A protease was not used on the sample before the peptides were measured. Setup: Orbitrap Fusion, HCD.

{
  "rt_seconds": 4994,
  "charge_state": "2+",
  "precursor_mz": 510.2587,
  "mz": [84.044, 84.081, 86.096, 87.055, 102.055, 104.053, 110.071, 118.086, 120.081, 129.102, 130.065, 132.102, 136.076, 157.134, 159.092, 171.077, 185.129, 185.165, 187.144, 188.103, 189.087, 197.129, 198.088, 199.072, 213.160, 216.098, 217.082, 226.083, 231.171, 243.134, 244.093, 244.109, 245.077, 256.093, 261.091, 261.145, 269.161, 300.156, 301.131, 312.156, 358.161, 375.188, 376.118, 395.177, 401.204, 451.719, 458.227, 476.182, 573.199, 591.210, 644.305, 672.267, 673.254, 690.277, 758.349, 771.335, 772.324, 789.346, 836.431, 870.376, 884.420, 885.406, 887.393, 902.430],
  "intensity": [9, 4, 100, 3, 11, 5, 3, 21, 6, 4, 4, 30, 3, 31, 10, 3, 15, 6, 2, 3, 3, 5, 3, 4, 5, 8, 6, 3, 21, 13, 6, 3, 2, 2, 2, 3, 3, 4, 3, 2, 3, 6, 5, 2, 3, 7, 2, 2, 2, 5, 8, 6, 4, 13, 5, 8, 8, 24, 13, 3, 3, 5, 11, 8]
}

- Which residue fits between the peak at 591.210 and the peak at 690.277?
  Taking the difference yields 99.067, in agreement with valine (V), residue mass 99.068.

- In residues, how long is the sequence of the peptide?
  9 residues.

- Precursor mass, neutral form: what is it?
  Applying (m/z − 1.00728) × 2 yields 1018.503 Da.

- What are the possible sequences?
  NTMEDVVLV (almost certain)

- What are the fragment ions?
  Imm-E-H2O	84.044
Imm-L/I	86.096
a1+	87.055
Imm-E	102.055
Imm-M	104.053
y1+	118.086
a2+	188.103
b2-H2O+	198.088
b2-NH3+	199.072
y2-H2O+	213.160
b2+	216.098
internal ED-CO	217.082
y2+	231.171
internal ED	245.077
internal ME	261.091
internal MED	376.118
b4+	476.182
b5-H2O+	573.199
b5+	591.210
b6-H2O+	672.267
b6-NH3+	673.254
b6+	690.277
b7-H2O+	771.335
b7-NH3+	772.324
b7+	789.346
b8-H2O+	884.420
b8-NH3+	885.406
b8+	902.430
Looks chimeric with: ALDTGWNEL, charge 2, m/z 509.75; its peaks: y1+ 132.102, b2+ 185.129, y2+ 261.145, b3+ 300.156, y3+ 375.188, b4+ 401.204, b5+ 458.227, b6+ 644.305, b7+ 758.349, b8+ 887.393